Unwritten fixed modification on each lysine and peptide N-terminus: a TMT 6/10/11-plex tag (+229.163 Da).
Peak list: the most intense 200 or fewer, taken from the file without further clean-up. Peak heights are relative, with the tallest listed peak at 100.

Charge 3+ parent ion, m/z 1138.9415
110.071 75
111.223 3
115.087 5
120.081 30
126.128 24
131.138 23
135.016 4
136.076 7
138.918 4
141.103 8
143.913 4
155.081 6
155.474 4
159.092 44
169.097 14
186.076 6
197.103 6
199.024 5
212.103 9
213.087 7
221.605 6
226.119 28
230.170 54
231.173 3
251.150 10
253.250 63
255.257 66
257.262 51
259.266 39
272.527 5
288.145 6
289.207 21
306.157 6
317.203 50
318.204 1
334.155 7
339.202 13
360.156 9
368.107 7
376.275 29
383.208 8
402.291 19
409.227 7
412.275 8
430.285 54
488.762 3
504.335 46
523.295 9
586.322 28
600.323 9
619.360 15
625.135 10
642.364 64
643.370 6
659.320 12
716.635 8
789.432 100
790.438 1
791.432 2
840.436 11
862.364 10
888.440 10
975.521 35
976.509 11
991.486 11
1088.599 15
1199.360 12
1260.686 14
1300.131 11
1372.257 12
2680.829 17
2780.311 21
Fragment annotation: 110.07 is H immonium | 120.08 is F immonium | 126.13 is reporter | 131.14 is reporter | 141.10 is int PA-CO | 159.09 is W immonium | 169.10 is int PA | 213.09 is int PD | 230.17 is intact tag | 231.17 is intact tag+i | 289.21 is a1 | 306.16 is int HPA | 317.20 is b1 | 318.20 is b1+i | 334.16 is int FW | 339.20 is int PALG | 360.16 is int PDF | 376.28 is y1 | 402.29 is a2 | 412.28 is b2-H2O | 430.29 is b2 | 504.34 is y2 | 600.32 is y8-H2O^2 | 619.36 is y3 | 642.36 is b4 | 643.37 is b4+i | 659.32 is int PDFWL | 789.43 is b5 | 790.44 is b5+i | 975.52 is b6 | 991.49 is y6 | 1088.60 is b7 | 1260.69 is b9
ID: SIPDFWLTAFLSHPALGDLLNEEDQK
Reliability: 0.90
Also possible: none
Mods: only the fixed ones; Chemical formula: C152[13C]8H242N34[15N]2O46; Matched intensity: 61%; Cleavages seen: 11 of 25; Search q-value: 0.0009; Organism: Pisum sativum; Residues the ladder does not order: P3-D4, T8-A9, F10-L20, N21-E23

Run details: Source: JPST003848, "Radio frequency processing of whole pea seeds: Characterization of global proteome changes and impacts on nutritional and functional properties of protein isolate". The biological source of the sample is Lathyrus oleraceus subsp. oleraceus. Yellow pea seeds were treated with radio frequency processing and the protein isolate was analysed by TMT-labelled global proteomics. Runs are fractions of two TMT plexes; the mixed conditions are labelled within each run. Recorded for this sample: material: seed protein isolate. The protease here was trypsin. Instrument used: Q Exactive.